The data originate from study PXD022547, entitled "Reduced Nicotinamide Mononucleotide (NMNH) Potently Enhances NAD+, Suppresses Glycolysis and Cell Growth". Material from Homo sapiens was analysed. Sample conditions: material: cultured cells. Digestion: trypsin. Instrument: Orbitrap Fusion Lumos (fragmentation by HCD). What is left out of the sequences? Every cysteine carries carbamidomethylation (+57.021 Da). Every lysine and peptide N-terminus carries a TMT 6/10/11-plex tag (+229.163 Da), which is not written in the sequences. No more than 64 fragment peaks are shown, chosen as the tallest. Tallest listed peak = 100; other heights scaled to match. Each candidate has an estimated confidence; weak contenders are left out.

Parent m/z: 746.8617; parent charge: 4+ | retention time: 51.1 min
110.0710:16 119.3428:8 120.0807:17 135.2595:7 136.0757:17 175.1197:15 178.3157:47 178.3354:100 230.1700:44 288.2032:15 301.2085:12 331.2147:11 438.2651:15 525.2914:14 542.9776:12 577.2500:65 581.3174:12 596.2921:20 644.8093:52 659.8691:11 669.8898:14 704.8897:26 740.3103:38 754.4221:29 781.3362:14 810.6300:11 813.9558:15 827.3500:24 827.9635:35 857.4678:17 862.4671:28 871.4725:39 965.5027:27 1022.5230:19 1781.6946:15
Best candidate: AHSLVLTDREGVFSMGNNSYGQCGR - 0.99
Precursor mass error: -1.8 ppm
Matched intensity: 57%
From protein: RCC1-like G exchanging factor-like protein (RCC1L, Q96I51)
Location: 184-208
Measured neutral mass: 2983.418 Da
Annotated peaks: 577.2500 = y5 | 230.1700 = whole tag | 871.4725 = b14^2+ | 740.3103 = y6 | 827.9635 = b13^2+ | 754.4221 = b12^2+ | 862.4671 = b14-H2O^2+ | 965.5027 = b16^2+ | 704.8897 = b11^2+ | 827.3500 = y7 | 1022.5230 = b17^2+ | 120.0807 = immonium F | 136.0757 = immonium Y | 110.0710 = immonium H | 438.2651 = b2 | 175.1197 = y1 | 525.2914 = b3 | 581.3174 = b14^3+ | 301.2085 = b1